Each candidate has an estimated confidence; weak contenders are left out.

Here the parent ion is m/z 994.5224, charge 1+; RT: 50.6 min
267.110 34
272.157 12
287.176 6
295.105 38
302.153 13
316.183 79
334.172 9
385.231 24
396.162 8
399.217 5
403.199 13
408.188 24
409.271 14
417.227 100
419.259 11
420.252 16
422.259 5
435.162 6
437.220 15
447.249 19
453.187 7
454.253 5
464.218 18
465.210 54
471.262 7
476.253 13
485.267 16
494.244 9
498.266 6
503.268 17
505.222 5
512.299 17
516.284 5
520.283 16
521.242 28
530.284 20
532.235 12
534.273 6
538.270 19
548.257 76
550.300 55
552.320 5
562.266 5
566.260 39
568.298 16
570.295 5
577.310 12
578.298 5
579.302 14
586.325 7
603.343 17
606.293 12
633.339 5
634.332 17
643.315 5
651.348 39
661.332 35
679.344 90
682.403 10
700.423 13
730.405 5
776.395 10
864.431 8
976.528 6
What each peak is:
| m/z | ion |
|---|---|
| 267.11 | a(2) |
| 272.16 | GIT internal |
| 295.11 | b(2) |
| 316.18 | y(3) |
| 334.17 | YLG internal |
| 399.22 | y(4)-H2O |
| 408.19 | b(3) |
| 417.23 | y(4) |
| 437.22 | a(4) |
| 447.25 | YLGI internal |
| 465.21 | b(4) |
| 512.30 | y(5)-H2O |
| 550.30 | a(5) |
| 578.30 | b(5) |
| 651.35 | a(6) |
| 661.33 | b(6)-H2O |
| 679.34 | b(6) |
| 682.40 | y(7)-H2O |
| 700.42 | y(7) |
| 776.40 | b(7) |
| 976.53 | precursor-H2O |
Peptide: MYLGITPSI
Est. probability: 98%
Modifications: none
Monoisotopic mass: 993.5205 Da
Bond coverage: 6 of 8
Observed mass: 993.515 Da
Order not fixed by the main ion series: M1-Y2, S8-I9

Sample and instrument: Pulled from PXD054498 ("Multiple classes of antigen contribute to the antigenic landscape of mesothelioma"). Species of origin: Homo sapiens. Protease: none. Acquisition was done on Bruker Daltonics timsTOF series.